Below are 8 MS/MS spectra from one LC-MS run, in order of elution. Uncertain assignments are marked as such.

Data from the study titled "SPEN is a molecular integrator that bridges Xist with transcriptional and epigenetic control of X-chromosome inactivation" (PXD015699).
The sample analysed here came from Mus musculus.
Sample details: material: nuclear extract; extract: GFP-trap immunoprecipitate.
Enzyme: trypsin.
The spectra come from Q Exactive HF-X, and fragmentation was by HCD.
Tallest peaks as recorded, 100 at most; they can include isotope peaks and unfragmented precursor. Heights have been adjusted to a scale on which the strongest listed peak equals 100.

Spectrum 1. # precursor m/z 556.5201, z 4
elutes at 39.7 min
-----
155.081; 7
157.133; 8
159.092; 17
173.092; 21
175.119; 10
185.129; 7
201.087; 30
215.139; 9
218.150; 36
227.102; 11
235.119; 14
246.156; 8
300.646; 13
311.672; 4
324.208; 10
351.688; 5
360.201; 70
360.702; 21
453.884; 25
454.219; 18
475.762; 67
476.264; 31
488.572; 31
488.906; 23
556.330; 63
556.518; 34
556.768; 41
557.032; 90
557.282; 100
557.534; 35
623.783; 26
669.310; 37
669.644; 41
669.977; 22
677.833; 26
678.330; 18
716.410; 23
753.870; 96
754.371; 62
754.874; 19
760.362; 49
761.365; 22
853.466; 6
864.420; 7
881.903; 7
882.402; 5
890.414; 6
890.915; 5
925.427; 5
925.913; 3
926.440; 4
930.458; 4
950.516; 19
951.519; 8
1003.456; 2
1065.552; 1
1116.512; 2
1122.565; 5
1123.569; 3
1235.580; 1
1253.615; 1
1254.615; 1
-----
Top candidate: RPYEVDGRRDDAYWPEAK
Probability: 0.60
Explained peaks:
760.362	b6
556.768	precursor^4 iso1
669.644	b16^3 iso1
669.310	b16^3
218.150	y2
556.518	precursor^4
488.572	y12^3
453.884	b11^3
488.906	y12^3 iso1
669.977	b16^3 iso2
761.365	b6 iso1
454.219	b11^3 iso1
159.092	imm(W)
864.420	y7
881.903	b14-NH3^2
890.414	b14^2
882.402	b14-NH3^2 iso1
890.915	b14^2 iso1
1003.456	b16^2

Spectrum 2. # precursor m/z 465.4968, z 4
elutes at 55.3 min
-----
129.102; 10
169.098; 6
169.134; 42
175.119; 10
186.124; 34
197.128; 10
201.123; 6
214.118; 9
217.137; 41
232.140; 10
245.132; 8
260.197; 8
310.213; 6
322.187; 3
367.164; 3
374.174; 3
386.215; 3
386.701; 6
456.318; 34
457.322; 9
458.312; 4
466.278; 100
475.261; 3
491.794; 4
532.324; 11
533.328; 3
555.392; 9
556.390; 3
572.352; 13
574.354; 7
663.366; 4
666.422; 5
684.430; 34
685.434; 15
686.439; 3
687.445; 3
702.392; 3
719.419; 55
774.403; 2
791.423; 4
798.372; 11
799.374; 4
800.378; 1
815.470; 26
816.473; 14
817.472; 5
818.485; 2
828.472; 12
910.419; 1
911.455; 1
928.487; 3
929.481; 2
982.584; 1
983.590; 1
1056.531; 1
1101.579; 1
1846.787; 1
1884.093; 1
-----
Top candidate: DKPITFTQHQMPLFR
Probability: 0.90
Cleavages seen: 6 of 14
Explained peaks:
532.324	y4
175.119	y1
791.423	y6
663.366	y5
322.187	y2
533.328	y4 iso1
928.487	y7
774.403	y6-NH3
911.455	y7-NH3
Probably co-isolated: IMEVPVIK, 2+, precursor 464.78. Ions: b2 245.132, y2 260.197, b3 374.174, y4 456.318, y6 684.430, y7 815.470

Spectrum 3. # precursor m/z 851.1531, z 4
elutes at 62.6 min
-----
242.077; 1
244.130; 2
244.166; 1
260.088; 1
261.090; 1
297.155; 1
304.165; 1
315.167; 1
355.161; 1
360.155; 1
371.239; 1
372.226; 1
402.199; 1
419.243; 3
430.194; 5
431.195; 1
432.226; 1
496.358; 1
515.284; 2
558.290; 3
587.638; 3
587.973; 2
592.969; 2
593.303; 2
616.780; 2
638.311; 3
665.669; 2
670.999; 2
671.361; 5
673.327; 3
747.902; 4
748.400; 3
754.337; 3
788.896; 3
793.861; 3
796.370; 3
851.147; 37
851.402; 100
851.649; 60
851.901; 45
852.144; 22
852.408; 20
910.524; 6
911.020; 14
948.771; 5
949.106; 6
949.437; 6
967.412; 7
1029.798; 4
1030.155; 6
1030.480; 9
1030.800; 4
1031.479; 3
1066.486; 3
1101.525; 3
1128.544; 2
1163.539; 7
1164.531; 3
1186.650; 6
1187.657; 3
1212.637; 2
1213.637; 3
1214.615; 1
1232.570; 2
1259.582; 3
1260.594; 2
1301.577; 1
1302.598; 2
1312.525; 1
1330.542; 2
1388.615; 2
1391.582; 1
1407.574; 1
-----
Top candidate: DAKDKLESEM[+15.9949]EDAYHEHQANLLRQDLMR
Probability: 0.90
Cleavages seen: 10 of 27
Explained peaks:
851.402	precursor^4 iso1
851.649	precursor^4 iso2
851.901	precursor^4 iso3
851.147	precursor^4
1163.539	b10
949.106	y23^3 iso1
949.437	y23^3 iso2
430.194	b4
671.361	b6
948.771	y23^3
747.902	y12^2
1029.798	y25^3
748.400	y12^2 iso1
419.243	y3
558.290	b5
587.638	y14^3
665.669	y16^3
587.973	y14^3 iso1
1212.637	y10-NH3
315.167	b3
431.195	b4 iso1
1301.577	y21^2
297.155	b3-H2O
402.199	a4
1407.574	b12
372.226	internal-KDK

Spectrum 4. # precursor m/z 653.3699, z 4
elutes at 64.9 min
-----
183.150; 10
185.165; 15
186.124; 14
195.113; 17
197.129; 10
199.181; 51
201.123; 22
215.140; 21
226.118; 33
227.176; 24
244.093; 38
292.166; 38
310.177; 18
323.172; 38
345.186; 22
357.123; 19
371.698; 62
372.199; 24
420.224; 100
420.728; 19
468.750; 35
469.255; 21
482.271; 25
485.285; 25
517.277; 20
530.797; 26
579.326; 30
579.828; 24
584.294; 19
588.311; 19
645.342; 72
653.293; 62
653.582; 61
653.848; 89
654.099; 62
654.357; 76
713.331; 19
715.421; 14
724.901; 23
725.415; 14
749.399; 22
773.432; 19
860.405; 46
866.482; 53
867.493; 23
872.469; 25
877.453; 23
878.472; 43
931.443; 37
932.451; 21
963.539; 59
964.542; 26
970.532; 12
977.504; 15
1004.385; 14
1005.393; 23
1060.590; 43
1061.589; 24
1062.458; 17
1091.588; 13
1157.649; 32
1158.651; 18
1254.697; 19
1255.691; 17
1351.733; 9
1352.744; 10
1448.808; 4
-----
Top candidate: LIPPPQPQPPPPPPPPPPQQQPIR
Probability: 0.90
Cleavages seen: 9 of 23
Explained peaks:
420.224	internal-PPPQ
963.539	y8
866.482	y7
199.181	a2
1060.590	y9
292.166	internal-PPP
323.172	internal-PPQ
1157.649	y10
579.326	y10^2
964.542	y8 iso1
530.797	y9^2
482.271	y8^2
227.176	b2
1061.589	y9 iso1
579.828	y10^2 iso1
867.493	y7 iso1
724.901	y13^2
517.277	internal-PPPQP
773.432	y14^2
1254.697	y11
1158.651	y10 iso1
1255.691	y11 iso1
1352.744	y12 iso1
1351.733	y12
1448.808	y13

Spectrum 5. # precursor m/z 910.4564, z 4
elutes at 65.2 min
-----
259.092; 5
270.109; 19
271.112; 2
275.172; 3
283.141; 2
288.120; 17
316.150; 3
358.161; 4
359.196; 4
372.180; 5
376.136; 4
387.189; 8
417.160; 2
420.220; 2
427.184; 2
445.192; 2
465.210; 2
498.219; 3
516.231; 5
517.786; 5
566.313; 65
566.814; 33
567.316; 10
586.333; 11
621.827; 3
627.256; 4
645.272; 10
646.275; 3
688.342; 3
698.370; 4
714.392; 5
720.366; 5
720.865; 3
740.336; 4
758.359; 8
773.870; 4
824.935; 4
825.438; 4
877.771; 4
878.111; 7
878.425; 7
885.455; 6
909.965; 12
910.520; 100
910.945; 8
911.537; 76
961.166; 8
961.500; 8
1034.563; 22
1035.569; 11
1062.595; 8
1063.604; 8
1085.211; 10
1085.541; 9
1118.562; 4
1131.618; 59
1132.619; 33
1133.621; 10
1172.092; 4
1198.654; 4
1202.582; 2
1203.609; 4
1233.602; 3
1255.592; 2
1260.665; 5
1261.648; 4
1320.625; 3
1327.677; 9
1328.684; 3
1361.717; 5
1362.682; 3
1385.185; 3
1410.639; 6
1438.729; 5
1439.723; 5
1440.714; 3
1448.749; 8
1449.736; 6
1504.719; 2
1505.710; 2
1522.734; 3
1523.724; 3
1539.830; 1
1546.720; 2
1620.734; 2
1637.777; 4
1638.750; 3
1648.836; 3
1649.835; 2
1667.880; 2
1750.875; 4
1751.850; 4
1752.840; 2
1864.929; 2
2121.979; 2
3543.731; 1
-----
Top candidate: ASEVEEILDGNDEKYKAVSISTEPPTYLREQK
Probability: 0.90
Cleavages seen: 12 of 31
Explained peaks:
566.313	y9^2
1131.618	y9
566.814	y9^2 iso1
1132.619	y9 iso1
1034.563	y8
270.109	b3-H2O
288.120	b3
1035.569	y8 iso1
645.272	b6
1133.621	y9 iso2
567.316	y9^2 iso2
961.500	y25^3 iso1
758.359	b7
961.166	y25^3
387.189	b4
1448.749	y12
259.092	internal-EE
1260.665	y10
1361.717	y11
516.231	b5
517.786	y8^2
372.180	internal-EEI
358.161	internal-EVE
359.196	a4
825.438	y14^2 iso1
824.935	y14^2
627.256	b6-H2O
316.150	internal-SEV
621.827	y10-H2O^2
498.219	b5-H2O
275.172	y2
646.275	b6 iso1
271.112	b3-H2O iso1
445.192	internal-SEVE

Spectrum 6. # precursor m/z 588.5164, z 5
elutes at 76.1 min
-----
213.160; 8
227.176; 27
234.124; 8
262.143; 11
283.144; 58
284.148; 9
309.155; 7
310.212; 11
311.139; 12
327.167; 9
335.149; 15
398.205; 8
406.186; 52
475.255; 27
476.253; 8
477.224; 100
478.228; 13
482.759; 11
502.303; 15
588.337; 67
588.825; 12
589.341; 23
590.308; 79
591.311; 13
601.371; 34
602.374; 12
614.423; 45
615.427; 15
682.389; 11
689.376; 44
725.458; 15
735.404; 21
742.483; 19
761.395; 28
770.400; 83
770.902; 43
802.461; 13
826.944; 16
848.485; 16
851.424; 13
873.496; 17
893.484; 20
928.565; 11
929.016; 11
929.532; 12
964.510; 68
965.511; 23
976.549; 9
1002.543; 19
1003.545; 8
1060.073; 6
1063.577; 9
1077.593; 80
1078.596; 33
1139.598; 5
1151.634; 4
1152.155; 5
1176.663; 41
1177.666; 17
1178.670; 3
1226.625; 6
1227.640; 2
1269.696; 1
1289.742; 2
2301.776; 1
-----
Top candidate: YFPTQALNFAFKDKYKQIFLGGVDK
Probability: 0.90
Cleavages seen: 10 of 24
Explained peaks:
283.144	a2
475.255	y5
735.404	y7
893.484	y15^2
1002.543	y17^2
848.485	y8
311.139	b2
262.143	y2
929.016	y16^2
284.148	a2 iso1
976.549	y9
1151.634	y20^2

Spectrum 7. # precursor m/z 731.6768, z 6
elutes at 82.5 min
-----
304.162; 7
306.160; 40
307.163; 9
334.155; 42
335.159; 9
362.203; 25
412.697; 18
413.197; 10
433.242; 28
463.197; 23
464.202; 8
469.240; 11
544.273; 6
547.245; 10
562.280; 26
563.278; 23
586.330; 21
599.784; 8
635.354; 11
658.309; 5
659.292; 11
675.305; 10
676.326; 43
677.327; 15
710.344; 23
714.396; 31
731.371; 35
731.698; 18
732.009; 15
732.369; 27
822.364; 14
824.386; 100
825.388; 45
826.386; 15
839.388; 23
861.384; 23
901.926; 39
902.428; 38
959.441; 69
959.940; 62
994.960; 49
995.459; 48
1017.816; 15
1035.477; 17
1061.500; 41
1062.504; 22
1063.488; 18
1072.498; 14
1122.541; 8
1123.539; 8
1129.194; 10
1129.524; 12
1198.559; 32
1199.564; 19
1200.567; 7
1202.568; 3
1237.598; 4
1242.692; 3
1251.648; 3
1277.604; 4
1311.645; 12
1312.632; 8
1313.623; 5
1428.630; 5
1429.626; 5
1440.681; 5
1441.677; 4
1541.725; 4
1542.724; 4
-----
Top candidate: FWEVISDEHGIDPTGTYHGDSDLQLDRISVYYNEATGGK
Probability: 0.90
Cleavages seen: 9 of 38
Explained peaks:
676.326	y7
334.155	b2
306.160	a2
433.242	y5
562.280	y6
362.203	y4
839.388	y8
463.197	b3
677.327	y7 iso1
822.364	y8-NH3
659.292	y7-NH3
307.163	a2 iso1
335.159	b2 iso1
1122.541	y20^2
464.202	b3 iso1
544.273	y6-H2O
658.309	y7-H2O
1428.630	b12
1429.626	b12 iso1
Probably co-isolated: QRFMFNIADGGFTELHSLWQNEER, 4+, precursor 732.10. Ions: y2 304.162, y4 547.245, b4 563.278, y5 675.305, b5 710.344, b6 824.386, y6 861.384, y8 1061.500, b9 1123.539, y9 1198.559, y10 1311.645, y11 1440.681, y12 1541.725

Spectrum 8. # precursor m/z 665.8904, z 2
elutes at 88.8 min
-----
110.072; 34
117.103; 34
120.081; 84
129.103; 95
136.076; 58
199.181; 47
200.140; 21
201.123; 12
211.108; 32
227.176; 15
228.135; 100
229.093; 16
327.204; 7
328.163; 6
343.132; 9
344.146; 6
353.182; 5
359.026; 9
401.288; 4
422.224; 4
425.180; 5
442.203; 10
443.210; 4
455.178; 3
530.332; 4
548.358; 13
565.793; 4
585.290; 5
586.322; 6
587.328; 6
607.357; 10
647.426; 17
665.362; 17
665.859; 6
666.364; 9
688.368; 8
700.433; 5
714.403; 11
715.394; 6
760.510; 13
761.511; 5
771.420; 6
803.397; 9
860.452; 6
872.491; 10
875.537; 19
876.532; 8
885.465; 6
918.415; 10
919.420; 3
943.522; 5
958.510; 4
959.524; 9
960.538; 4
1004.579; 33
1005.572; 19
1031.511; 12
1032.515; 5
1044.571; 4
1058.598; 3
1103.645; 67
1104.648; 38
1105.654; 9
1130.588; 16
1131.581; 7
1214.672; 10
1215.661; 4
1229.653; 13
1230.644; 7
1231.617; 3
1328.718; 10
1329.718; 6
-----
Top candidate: VQVEDIVFLIR
Probability: 0.99
Cleavages seen: 7 of 10
Explained peaks:
228.135	b2
120.081	imm(F)
1103.645	y9
199.181	internal-LI-CO
1104.648	y9 iso1
1004.579	y8
211.108	b2-NH3
200.140	a2
875.537	y7
647.426	y5
227.176	internal-LI
548.358	y4
760.510	y6
607.357	y10-H2O^2
1214.672	y10-NH3
1105.654	y9 iso2
327.204	b3
344.146	internal-VED
761.511	y6 iso1
401.288	y3